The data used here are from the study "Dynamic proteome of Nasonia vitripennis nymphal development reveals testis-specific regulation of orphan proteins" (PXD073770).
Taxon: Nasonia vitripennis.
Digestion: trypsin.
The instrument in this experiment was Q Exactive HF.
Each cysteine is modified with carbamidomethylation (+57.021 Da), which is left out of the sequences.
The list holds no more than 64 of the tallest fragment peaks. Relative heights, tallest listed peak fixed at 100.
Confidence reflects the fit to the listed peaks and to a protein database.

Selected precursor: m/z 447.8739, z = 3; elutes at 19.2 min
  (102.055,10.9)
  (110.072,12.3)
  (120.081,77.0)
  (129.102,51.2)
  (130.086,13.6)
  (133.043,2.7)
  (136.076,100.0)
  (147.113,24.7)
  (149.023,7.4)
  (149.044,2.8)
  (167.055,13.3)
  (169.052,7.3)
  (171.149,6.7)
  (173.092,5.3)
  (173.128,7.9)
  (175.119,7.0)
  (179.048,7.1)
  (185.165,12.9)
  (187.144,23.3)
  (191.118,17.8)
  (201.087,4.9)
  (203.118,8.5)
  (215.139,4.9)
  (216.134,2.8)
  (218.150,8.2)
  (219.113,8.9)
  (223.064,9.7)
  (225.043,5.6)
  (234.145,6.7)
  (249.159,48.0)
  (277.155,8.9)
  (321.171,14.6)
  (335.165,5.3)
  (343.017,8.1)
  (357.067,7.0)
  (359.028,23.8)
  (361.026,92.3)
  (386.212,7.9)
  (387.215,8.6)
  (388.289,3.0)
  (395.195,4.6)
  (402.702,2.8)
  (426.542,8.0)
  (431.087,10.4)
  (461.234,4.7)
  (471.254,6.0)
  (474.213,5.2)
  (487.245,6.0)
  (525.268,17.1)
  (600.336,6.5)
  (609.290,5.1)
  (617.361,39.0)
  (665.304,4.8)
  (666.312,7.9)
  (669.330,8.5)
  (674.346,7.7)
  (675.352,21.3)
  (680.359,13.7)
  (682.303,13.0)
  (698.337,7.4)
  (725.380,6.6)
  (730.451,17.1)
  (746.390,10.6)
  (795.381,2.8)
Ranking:
1. FMRPHYDTM[+15.9949]K - 0.90
Modified residues: oxidation on M9 | Formula: C59H88N16O16S2 | Calculated mass: 1340.6006 Da | Intensity explained: 34% | Protein: 26S proteasome non-ATPase regulatory subunit 2 (100121377, A0A7M7GEY0) | Residues: 80-89 | Organism: Nasonia vitripennis
Labelled peaks: 110.07 = imm. H, 120.08 = imm. F, 129.10 = y1-H2O, 130.09 = y1-NH3, 136.08 = imm. Y, 147.11 = y1, 335.17 = b5 2+, 395.20 = y3, 426.54 = parent-CH4SO 3+, 474.21 = b7 2+, 609.29 = y5-CH4SO, 669.33 = b5